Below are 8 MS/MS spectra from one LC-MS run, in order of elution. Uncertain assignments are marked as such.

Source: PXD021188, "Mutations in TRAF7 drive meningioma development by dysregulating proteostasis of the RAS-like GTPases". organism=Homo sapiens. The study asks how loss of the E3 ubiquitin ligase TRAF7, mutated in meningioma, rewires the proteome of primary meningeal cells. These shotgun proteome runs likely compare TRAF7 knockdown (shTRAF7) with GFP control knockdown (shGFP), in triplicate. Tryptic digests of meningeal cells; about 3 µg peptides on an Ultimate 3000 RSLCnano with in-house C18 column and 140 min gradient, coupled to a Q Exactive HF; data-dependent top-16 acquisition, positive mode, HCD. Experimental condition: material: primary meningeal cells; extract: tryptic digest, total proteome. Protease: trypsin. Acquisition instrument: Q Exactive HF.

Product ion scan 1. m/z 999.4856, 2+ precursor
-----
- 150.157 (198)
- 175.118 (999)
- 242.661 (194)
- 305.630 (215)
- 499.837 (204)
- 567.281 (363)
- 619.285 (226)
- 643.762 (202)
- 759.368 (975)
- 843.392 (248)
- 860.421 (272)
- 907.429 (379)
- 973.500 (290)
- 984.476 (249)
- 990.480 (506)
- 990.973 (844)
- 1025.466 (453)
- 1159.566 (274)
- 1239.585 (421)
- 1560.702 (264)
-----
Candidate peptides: {"SPPREGSQGELTPANSQSR": "90%"}
Modifications: none
Precursor error: +0.2 ppm
Backbone bonds with an ion: 8 of 18
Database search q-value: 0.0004
Taxon: Homo sapiens
Peak labels: 175.118 (y1), 759.368 (y7), 860.421 (y8), 973.500 (y9), 1159.566 (y11), 1560.702 (y15), 907.429 (y17^2), 567.281 (b5), 1025.466 (b10), 1239.585 (b12), 843.392 (y8-NH3), 990.480 (prec-H2O^2), 990.973 (prec-NH3^2)

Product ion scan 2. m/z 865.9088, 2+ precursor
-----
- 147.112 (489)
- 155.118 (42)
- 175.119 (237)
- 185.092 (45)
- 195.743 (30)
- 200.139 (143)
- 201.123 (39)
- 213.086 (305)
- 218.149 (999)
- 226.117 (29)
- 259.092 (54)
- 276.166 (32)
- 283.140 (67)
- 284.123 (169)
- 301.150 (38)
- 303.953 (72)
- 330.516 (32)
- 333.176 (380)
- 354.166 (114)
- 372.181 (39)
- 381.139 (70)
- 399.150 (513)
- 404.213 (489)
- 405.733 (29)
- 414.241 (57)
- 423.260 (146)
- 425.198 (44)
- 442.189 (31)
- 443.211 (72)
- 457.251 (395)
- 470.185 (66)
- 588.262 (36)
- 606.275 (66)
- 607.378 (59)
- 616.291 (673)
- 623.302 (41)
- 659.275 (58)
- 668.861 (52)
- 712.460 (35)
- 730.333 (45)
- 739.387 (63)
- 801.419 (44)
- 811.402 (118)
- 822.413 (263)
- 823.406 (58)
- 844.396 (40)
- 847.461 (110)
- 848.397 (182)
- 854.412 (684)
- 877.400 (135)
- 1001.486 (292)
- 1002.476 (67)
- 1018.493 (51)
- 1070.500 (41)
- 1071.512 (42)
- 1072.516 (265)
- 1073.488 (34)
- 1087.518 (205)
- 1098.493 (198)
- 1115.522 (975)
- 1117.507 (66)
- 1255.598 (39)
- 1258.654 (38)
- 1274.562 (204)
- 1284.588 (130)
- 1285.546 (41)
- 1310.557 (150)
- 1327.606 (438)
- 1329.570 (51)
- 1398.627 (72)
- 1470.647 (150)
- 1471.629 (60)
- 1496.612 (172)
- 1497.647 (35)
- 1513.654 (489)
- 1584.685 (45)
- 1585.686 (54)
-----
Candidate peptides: {"(ac)-SYYGSSYHIINADAK": "75%"}
Peak labels: 147.112 (y1), 218.149 (y2), 333.176 (y3), 404.213 (y4), 1398.627 (b12), 1513.654 (b13), 1584.685 (b14), 200.139 (y2-H2O), 201.123 (y2-NH3), 1310.557 (b11-NH3), 1585.686 (b14+i)

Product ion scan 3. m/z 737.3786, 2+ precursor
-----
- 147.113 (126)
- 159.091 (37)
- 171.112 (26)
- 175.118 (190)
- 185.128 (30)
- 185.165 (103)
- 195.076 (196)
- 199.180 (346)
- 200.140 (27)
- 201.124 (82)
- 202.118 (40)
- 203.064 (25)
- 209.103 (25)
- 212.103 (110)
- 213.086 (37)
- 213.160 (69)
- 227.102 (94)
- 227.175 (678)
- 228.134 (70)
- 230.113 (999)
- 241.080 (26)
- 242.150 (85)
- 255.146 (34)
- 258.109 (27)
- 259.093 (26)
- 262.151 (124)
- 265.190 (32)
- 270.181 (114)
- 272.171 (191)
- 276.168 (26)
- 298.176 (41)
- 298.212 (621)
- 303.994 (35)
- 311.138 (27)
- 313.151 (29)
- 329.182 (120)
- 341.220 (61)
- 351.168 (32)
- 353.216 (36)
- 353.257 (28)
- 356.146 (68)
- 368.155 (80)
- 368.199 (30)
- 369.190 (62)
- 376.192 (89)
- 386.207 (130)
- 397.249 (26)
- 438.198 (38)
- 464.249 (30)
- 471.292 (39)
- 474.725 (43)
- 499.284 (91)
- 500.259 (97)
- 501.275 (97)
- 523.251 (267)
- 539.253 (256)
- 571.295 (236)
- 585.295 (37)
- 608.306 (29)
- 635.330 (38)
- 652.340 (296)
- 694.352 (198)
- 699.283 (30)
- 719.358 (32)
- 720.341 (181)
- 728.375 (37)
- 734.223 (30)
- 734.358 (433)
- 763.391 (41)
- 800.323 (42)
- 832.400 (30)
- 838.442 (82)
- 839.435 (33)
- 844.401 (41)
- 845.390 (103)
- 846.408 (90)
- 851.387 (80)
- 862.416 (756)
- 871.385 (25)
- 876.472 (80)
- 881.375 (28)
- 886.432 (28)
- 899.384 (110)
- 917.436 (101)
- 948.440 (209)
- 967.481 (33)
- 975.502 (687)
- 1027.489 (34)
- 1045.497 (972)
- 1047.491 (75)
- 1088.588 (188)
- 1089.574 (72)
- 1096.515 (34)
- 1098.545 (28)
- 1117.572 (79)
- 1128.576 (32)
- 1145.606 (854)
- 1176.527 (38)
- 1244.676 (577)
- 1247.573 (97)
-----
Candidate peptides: {"LLAMPPNETC(cam)TVK": "99%"}
Modifications: carbamidomethylation on C10
Precursor error: +4.0 ppm
Backbone bonds with an ion: 8 of 12
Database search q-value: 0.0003
Taxon: Homo sapiens
Peak labels: 147.113 (y1), 608.306 (y5), 851.387 (y7), 948.440 (y8), 474.725 (y8^2), 1045.497 (y9), 523.251 (y9^2), 1176.527 (y10), 1247.573 (y11), 227.175 (b2), 298.212 (b3), 967.481 (b9), 1027.489 (y9-H2O), 199.180 (a2), 728.375 (prec-H2O^2), 438.198 (int(PPNE))

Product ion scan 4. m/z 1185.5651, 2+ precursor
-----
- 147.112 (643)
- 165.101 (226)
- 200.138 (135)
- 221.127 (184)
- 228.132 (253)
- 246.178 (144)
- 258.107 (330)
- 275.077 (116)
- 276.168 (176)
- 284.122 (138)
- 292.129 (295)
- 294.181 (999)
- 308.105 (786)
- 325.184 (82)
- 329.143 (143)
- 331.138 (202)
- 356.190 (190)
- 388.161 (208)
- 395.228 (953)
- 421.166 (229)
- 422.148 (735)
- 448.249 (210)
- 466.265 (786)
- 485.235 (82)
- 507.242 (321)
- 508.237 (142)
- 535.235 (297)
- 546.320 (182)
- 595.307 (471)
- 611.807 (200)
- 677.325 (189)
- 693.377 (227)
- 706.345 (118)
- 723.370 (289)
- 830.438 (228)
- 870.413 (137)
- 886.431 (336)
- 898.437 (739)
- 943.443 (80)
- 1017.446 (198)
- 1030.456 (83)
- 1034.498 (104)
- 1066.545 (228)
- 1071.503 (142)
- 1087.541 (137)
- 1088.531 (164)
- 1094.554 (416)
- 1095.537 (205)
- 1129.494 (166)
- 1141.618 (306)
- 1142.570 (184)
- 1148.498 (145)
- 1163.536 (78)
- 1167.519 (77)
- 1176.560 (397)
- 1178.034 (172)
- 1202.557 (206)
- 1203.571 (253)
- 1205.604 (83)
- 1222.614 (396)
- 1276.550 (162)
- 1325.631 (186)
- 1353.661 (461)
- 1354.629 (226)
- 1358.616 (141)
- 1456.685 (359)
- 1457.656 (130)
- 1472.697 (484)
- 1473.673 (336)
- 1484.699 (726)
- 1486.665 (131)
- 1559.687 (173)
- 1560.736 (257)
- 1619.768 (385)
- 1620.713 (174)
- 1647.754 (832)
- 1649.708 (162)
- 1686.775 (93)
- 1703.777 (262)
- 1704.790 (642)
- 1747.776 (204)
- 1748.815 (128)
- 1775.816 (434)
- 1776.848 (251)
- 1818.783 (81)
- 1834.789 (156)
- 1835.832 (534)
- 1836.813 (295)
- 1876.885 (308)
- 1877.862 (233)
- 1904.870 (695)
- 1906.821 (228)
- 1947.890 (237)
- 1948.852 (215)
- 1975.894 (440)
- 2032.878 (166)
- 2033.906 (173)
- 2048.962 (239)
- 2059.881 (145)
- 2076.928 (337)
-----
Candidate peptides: {"INQEEQRPVQMMYQEATFK": "99%"}
Modifications: none
Precursor error: +0.5 ppm
Backbone bonds with an ion: 14 of 18
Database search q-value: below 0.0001
Taxon: Homo sapiens
Peak labels: 147.112 (y1), 294.181 (y2), 395.228 (y3), 466.265 (y4), 595.307 (y5), 723.370 (y6), 886.431 (y7), 1148.498 (y9), 1276.550 (y10), 1472.697 (y12), 943.443 (y15^2), 228.132 (b2), 356.190 (b3), 485.235 (b4), 898.437 (b7), 1094.554 (b9), 1222.614 (b10), 611.807 (b10^2), 1353.661 (b11), 677.325 (b11^2), 1484.699 (b12), 1647.754 (b13), 1775.816 (b14), 1904.870 (b15), 1975.894 (b16), 2076.928 (b17), 276.168 (y2-H2O), 448.249 (y4-H2O), 706.345 (y6-NH3), 1358.616 (y11-NH3), 870.413 (y14-NH3^2), 1205.604 (b10-NH3), 2059.881 (b17-NH3), 1030.456 (b17-NH3^2), 200.138 (a2), 1619.768 (a13), 1947.890 (a16), 1176.560 (prec-H2O^2), 258.107 (int(QE)), 292.129 (int(YQ)), 325.184 (int(PVQ)), 329.143 (int(QEA))

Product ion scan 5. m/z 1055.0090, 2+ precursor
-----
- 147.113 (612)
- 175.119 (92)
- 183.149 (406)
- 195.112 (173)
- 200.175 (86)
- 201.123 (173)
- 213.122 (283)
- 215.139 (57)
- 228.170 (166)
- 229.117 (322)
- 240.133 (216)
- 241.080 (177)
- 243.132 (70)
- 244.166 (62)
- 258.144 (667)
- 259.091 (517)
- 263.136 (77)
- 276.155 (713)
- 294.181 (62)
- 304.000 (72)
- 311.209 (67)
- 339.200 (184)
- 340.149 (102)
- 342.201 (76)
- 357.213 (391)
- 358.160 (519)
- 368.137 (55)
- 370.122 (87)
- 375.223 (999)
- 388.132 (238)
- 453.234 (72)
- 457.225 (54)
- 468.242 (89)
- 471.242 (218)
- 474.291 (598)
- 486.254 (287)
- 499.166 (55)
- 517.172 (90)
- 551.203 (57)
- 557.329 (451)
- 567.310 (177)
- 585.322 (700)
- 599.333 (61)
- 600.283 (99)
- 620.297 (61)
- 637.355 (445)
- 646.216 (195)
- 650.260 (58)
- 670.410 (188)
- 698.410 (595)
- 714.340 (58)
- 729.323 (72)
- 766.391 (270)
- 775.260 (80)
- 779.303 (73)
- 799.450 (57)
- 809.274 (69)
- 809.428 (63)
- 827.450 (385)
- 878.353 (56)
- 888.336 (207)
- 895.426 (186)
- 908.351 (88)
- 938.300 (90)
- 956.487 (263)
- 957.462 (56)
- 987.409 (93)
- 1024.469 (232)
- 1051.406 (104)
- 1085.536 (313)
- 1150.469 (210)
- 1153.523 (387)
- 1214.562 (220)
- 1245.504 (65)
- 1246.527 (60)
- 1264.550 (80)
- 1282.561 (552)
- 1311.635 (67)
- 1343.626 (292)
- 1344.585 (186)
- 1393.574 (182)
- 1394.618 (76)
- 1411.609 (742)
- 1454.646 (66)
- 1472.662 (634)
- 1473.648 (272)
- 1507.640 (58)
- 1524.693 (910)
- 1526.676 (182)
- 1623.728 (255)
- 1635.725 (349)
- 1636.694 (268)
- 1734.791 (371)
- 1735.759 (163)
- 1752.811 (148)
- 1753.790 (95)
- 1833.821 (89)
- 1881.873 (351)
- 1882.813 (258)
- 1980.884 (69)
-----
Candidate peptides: {"KVEEVLEEEEEEYVVEK": "99%"}
Modifications: none
Precursor error: -0.7 ppm
Backbone bonds with an ion: 15 of 16
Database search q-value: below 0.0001
Taxon: Homo sapiens
Peak labels: 147.113 (y1), 276.155 (y2), 375.223 (y3), 474.291 (y4), 637.355 (y5), 766.391 (y6), 1024.469 (y8), 1153.523 (y9), 1282.561 (y10), 1411.609 (y11), 1524.693 (y12), 1752.811 (y14), 228.170 (b2), 357.213 (b3), 486.254 (b4), 585.322 (b5), 698.410 (b6), 827.450 (b7), 956.487 (b8), 1085.536 (b9), 1214.562 (b10), 1343.626 (b11), 1472.662 (b12), 1635.725 (b13), 1734.791 (b14), 258.144 (y2-H2O), 1264.550 (y10-H2O), 1735.759 (y14-NH3), 339.200 (b3-H2O), 468.242 (b4-H2O), 567.310 (b5-H2O), 1454.646 (b12-H2O), 200.175 (a2), 557.329 (a5), 670.410 (a6), 799.450 (a7), 201.123 (int(VE-CO)), 215.139 (int(LE-CO)), 229.117 (int(VE)), 241.080 (int(EE-H2O)), 243.132 (int(LE)), 259.091 (int(EE)), 263.136 (int(YV)), 340.149 (int(VEE-H2O)), 342.201 (int(EVL)), 358.160 (int(VEE)), 370.122 (int(EEE-H2O)), 388.132 (int(EEE)), 457.225 (int(VEEV)), 471.242 (int(EEVL))

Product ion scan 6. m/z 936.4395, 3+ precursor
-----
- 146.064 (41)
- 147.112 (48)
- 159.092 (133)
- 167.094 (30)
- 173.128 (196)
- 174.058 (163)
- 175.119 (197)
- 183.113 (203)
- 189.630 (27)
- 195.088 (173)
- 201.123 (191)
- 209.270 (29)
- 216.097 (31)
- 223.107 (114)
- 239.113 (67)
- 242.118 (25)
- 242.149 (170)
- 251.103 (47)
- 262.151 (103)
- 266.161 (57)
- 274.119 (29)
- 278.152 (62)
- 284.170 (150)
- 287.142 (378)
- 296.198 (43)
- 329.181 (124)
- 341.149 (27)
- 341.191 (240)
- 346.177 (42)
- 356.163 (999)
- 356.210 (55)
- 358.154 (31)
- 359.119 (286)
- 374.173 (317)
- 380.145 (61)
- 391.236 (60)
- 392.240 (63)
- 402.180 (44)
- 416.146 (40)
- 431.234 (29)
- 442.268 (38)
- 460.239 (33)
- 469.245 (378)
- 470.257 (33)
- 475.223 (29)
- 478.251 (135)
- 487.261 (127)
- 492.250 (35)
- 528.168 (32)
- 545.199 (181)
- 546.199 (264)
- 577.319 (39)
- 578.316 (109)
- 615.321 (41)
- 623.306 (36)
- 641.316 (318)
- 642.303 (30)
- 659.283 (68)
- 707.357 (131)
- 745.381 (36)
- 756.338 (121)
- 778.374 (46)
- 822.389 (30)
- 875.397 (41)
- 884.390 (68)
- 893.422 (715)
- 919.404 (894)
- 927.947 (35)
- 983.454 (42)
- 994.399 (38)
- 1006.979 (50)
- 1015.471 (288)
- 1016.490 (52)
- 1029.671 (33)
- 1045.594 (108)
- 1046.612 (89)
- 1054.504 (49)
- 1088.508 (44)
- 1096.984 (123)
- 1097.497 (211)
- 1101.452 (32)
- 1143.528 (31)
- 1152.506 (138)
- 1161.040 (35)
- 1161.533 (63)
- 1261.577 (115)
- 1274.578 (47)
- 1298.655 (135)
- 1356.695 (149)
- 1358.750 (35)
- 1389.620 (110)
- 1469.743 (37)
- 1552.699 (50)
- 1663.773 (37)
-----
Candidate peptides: {"(ac)-MLSLQYPDVYRDETAVQDYHGHK": "99%"}
Modifications: acetylation on the N-terminus
Precursor error: -1.9 ppm
Backbone bonds with an ion: 15 of 22
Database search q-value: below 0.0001
Taxon: Homo sapiens
Peak labels: 147.112 (y1), 284.170 (y2), 341.191 (y3), 478.251 (y4), 641.316 (y5), 756.338 (y6), 884.390 (y7), 983.454 (y8), 1054.504 (y9), 1015.471 (y17^2), 1096.984 (y18^2), 1161.040 (y19^2), 174.058 (b1), 287.142 (b2), 374.173 (b3), 487.261 (b4), 615.321 (b5), 778.374 (b6), 266.161 (y2-H2O), 460.239 (y4-H2O), 1088.508 (y18-NH3^2), 1152.506 (y19-NH3^2), 356.163 (b3-H2O), 469.245 (b4-H2O), 146.064 (a1), 346.177 (a3), 329.181 (int(SLQ)), 442.268 (int(LSLQ)), 1161.533 (y19^2+i)

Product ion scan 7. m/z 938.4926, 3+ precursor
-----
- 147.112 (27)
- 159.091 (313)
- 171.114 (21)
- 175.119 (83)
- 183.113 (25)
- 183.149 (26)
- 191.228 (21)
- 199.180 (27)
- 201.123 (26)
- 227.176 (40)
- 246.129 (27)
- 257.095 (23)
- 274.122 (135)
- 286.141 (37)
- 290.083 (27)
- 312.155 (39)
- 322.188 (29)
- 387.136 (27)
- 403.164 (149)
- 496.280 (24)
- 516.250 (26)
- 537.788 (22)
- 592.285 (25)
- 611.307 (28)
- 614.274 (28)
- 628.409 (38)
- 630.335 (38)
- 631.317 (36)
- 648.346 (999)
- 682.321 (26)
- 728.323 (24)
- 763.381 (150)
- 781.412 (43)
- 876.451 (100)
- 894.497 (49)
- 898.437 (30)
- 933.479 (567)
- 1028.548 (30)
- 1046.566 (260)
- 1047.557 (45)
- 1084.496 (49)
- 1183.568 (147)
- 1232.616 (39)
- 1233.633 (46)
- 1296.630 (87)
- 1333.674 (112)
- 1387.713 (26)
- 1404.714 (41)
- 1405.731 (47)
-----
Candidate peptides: {"IC(cam)EPIDGIDAVLIATWLGLDPTQFR": "99%"}
Modifications: carbamidomethylation on C2
Precursor error: +3.2 ppm
Backbone bonds with an ion: 16 of 24
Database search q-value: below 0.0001
Taxon: Homo sapiens
Peak labels: 175.119 (y1), 322.188 (y2), 648.346 (y5), 763.381 (y6), 876.451 (y7), 933.479 (y8), 1046.566 (y9), 1333.674 (y11), 1404.714 (y12), 274.122 (b2), 403.164 (b3), 728.323 (b6), 898.437 (b8), 1084.496 (b10), 1183.568 (b11), 1296.630 (b12), 630.335 (y5-H2O), 631.317 (y5-NH3), 1028.548 (y9-H2O), 1387.713 (y12-NH3), 246.129 (a2), 171.114 (int(GI)), 199.180 (int(LI-CO)), 227.176 (int(LI)), 286.141 (int(IDG)), 290.083 (int(C(cam)E)), 387.136 (int(C(cam)EP)), 496.280 (int(PIDGI)), 611.307 (int(PIDGID)), 159.091 (immonium W)

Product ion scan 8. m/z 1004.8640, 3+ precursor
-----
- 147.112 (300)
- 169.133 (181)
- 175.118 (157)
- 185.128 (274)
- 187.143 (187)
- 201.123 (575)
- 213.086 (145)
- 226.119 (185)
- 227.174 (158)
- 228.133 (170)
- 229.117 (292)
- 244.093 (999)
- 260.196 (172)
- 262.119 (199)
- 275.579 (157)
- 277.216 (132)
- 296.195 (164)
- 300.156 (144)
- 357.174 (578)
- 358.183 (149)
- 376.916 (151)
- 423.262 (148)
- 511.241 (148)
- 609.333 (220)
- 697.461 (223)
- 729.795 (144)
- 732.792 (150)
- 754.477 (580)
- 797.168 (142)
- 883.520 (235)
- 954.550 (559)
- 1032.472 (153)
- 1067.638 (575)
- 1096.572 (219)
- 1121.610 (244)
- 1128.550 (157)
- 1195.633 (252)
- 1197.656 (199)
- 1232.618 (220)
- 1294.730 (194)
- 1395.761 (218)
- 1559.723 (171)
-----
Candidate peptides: {"DQIIEMAC(cam)LITDSDLNILAEGPNLIIK": "90%"}
Modifications: carbamidomethylation on C8
Precursor error: +4.7 ppm
Backbone bonds with an ion: 10 of 26
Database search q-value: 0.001
Taxon: Homo sapiens
Peak labels: 147.112 (y1), 260.196 (y2), 187.143 (y3^2), 697.461 (y6), 754.477 (y7), 883.520 (y8), 954.550 (y9), 1067.638 (y10), 244.093 (b2), 357.174 (b3), 185.128 (int(LA)), 201.123 (int(DL-CO)), 227.174 (int(II)), 228.133 (int(LN)), 229.117 (int(DL))